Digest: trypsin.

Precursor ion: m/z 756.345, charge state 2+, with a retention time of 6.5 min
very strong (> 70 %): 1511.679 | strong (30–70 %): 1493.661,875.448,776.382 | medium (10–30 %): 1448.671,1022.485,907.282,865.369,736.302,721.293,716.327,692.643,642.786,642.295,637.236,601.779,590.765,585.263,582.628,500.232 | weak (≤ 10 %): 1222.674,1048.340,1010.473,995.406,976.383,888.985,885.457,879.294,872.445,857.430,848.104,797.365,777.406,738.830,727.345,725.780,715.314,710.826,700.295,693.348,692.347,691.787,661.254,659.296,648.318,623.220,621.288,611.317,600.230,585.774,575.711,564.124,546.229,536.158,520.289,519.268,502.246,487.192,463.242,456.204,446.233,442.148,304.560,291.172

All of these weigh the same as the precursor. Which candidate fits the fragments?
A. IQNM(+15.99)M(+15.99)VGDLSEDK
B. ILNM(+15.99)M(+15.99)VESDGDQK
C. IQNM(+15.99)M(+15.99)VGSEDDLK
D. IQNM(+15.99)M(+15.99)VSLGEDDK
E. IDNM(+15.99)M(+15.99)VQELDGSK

E

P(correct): 99%
Labelled peaks: 502.246 = y5-NH3, 585.263 = y10++, 637.236 = b5, 642.295 = y11++, 648.318 = y6, 736.302 = b6, 776.382 = y7, 857.430 = y8-H2O, 875.448 = y8, 976.383 = b8-NH3, 1022.485 = y9, 1511.679 = p